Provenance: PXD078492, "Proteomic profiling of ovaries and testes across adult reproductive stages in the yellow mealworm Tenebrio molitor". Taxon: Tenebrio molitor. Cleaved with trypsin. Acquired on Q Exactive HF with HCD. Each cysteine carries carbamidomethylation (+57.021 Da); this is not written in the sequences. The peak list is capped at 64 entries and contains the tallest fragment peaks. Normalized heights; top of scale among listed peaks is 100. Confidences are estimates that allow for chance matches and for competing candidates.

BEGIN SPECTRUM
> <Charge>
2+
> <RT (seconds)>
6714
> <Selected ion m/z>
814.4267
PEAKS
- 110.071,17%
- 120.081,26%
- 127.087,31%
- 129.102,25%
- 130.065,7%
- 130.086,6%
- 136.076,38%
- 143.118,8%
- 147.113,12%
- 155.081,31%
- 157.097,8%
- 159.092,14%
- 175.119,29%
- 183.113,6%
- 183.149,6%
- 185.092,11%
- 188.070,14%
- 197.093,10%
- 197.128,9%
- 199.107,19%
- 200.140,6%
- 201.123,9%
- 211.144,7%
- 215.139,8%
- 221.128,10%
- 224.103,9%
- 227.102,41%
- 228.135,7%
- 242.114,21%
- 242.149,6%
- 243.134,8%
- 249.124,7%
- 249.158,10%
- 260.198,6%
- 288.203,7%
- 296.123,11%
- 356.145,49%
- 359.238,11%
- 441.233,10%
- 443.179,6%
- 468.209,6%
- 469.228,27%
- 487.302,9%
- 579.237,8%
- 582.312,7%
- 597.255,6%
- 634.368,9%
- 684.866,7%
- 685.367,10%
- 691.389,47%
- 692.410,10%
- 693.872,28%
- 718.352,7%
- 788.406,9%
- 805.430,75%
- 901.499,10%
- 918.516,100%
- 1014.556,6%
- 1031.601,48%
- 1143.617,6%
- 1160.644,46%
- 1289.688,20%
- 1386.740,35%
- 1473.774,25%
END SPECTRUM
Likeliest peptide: GPSPEEILNGFQALR [0.99]
Monoisotopic mass: 1626.8366 Da
Precursor mass error: +1.4 ppm
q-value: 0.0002
From protein: Homeobox domain-containing protein (GEV33_009455, A0A8J6LAR0)
Residues: 15-29
Organism: Tenebrio molitor
Precursor neutral mass: 1626.839 Da
Identified fragments:
imm F: 120.081
a2: 127.087
b2: 155.081
int PS-CO: 157.097
y1: 175.119
int PS: 185.092
int PE-CO: 199.107
int LN-CO: 200.140
int EI-CO: 215.139
b3-H2O: 224.103
int PE: 227.102
int LN: 228.135
b3: 242.114
int EI: 243.134
y2: 288.203
int PEE: 356.145
y3: 359.238
int SPEE: 443.179
b5: 468.209
int PEEI: 469.228
y4: 487.302
b6-H2O: 579.237
int PEEIL: 582.312
b6: 597.255
y5: 634.368
y12-H2O^2+: 684.866
y12-H2O^2+ isotope: 685.367
y6: 691.389
y12^2+: 693.872
y7-NH3: 788.406
y7: 805.430
y8: 918.516
y9: 1031.601
y10-NH3: 1143.617
y10: 1160.644
y11: 1289.688
y12: 1386.740
y13: 1473.774